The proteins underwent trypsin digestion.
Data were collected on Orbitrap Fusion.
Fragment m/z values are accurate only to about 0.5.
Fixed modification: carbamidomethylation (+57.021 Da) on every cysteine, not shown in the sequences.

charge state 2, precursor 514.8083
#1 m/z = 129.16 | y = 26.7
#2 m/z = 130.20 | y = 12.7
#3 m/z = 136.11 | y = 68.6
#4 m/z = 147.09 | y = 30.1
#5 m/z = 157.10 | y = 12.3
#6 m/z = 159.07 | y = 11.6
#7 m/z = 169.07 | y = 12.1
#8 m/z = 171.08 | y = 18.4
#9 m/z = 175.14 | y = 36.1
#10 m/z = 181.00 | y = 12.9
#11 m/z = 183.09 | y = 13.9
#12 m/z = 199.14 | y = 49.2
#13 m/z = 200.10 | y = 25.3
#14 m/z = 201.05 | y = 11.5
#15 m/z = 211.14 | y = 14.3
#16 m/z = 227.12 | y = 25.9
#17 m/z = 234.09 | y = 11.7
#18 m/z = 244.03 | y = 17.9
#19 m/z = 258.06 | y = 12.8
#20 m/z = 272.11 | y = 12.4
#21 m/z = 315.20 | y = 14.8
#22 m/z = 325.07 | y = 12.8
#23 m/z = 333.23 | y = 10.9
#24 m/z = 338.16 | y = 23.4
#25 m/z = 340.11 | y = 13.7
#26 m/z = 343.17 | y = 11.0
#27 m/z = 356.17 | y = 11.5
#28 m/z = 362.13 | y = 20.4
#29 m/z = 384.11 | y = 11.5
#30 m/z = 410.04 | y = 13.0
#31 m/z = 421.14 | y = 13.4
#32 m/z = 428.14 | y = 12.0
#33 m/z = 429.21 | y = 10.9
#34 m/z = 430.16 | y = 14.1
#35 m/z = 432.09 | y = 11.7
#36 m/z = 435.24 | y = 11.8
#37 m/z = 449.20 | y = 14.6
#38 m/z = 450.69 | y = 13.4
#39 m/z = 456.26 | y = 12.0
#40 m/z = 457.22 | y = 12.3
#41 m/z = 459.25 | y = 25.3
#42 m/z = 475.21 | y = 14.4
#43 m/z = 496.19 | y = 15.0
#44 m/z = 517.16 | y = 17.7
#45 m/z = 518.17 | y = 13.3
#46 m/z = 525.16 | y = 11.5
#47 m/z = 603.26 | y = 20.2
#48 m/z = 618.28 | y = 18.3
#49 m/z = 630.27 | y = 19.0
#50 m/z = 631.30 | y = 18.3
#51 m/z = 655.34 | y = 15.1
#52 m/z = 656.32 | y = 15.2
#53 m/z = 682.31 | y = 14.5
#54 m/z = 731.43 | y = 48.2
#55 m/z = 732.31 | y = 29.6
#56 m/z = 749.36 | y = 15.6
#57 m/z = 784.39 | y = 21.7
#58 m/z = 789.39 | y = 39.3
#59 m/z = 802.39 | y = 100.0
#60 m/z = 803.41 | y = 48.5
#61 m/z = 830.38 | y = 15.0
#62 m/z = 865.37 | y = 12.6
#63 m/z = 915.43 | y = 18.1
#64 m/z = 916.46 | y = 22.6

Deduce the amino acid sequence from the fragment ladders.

The precursor, m/z 514.8083 with charge state 2+, has neutral mass 1027.602 Da.

y ladder (C-terminus first), start = water + proton (19.018):
y1 175.14: +156.12 = R
y(n) 517.16: +342.02 = possibly R + W (order not shown)
y(n) 630.27: +113.11 = L/I
y(n) 731.43: +101.16 = T
y(n) 802.39: +70.96 = A
y(n) 915.43: +113.04 = L/I
Interval from the last y ion to the full peptide (MH+): 113.18 = L/I

That gives LLATL[342.02]R; these steps do not settle the rest. Mass does not tell L from I, so L stands for either.

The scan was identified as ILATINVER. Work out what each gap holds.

NVE accounts for the 342.02 gap (calc. 342.154).
Total: 1027.603 Da calculated, 1027.602 Da from the precursor.

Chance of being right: 99%
Peak labels:
157.10,y1-H2O
175.14,y1
199.14,a2
227.12,b2
517.16,y4
630.27,y5
731.43,y6
732.31,y6 iso1
784.39,y7-H2O
802.39,y7
803.41,y7 iso1
915.43,y8